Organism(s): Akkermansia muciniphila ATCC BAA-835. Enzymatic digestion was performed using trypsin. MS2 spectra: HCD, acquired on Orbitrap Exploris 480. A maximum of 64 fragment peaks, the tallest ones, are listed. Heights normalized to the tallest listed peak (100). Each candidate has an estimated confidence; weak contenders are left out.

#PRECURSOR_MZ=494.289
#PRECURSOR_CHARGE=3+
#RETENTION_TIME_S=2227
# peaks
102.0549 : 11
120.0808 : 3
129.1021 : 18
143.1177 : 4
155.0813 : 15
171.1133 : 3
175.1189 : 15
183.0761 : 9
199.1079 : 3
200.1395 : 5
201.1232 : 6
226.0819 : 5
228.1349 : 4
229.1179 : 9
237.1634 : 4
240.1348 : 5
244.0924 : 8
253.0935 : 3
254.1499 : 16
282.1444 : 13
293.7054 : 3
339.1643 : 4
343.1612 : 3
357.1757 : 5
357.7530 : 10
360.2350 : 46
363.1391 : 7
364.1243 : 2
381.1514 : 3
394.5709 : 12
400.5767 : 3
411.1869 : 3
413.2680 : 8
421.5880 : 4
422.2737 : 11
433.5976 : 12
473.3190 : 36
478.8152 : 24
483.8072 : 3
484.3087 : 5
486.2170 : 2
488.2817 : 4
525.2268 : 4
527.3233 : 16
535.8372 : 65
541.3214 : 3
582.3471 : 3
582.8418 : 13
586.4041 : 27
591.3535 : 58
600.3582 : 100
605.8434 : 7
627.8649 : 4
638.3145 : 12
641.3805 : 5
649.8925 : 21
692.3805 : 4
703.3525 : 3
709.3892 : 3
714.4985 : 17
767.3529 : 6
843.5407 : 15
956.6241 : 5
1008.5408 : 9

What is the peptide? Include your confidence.
(pyro)-QAVENLEKLLGKR (0.99)

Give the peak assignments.
175.1189,y1
360.2350,y3
473.3190,y4
237.1634,y4++
586.4041,y5
293.7054,y5++
714.4985,y6
357.7530,y6++
843.5407,y7
422.2737,y7++
956.6241,y8
478.8152,y8++
535.8372,y9++
600.3582,y10++
400.5767,y10+++
649.8925,y11++
433.5976,y11+++
183.0761,b2
282.1444,b3
411.1869,b4
525.2268,b5
638.3145,b6
767.3529,b7
1008.5408,b9
413.2680,y7-H2O++
527.3233,y9-NH3++
591.3535,y10-H2O++
641.3805,y11-NH3++
155.0813,a2
254.1499,a3
488.2817,prec-H2O+++
143.1177,int. AV-CO
171.1133,int. AV
200.1395,int. NL-CO
201.1232,int. VE-CO
226.0819,int. EN-H2O
228.1349,int. NL
229.1179,int. VE
244.0924,int. EN
339.1643,int. ENL-H2O
343.1612,int. VEN
357.1757,int. ENL
484.3087,int. LEKL
486.2170,int. ENLE
102.0549,imm E